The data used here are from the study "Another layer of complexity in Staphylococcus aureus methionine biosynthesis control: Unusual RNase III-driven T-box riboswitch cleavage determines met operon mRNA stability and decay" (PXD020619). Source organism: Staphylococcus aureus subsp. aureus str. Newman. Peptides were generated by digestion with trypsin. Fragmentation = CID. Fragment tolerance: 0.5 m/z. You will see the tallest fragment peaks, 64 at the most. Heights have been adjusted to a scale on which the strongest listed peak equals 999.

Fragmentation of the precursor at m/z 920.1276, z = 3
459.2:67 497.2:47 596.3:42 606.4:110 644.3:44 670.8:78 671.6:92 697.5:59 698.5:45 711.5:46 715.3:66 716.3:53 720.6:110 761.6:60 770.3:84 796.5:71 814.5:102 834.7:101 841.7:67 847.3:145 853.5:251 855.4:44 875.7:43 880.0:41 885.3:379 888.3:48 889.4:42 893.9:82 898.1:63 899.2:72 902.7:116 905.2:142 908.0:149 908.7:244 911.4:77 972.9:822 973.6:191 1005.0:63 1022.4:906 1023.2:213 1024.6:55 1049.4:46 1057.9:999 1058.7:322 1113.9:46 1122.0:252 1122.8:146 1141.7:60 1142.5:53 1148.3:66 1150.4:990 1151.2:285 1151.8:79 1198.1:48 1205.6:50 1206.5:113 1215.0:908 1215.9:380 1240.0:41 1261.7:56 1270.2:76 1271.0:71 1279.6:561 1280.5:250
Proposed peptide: SLEEGQAVEFEVVEGDRGPQAAN(deam)VVK
Confidence: 0.40
Other possibilities: SLEEGQAVEFEVVEGDRGPQ(deam)AANVVK (0.20); SLEEGQAVEFEVVEGDRGPQAANVVK with an M+1 precursor (0.05)
Neutral mass: 2757.361 Da
Annotated peaks for the first candidate: y13(2+) (671.6), y14(2+) (720.6), y15(2+) (770.3), y16(2+) (834.7), y17(2+) (908.7), y18(2+) (972.9), y19(2+) (1022.4), y20(2+) (1057.9), y21(2+) (1122.0), y23(2+) (1215.0), y24(2+) (1279.6), y24(3+) (853.5), b4 (459.2), b6 (644.3), b7 (715.3), b8 (814.5), b8-H2O (796.5), b22(2+) or y22(2+) (1150.4)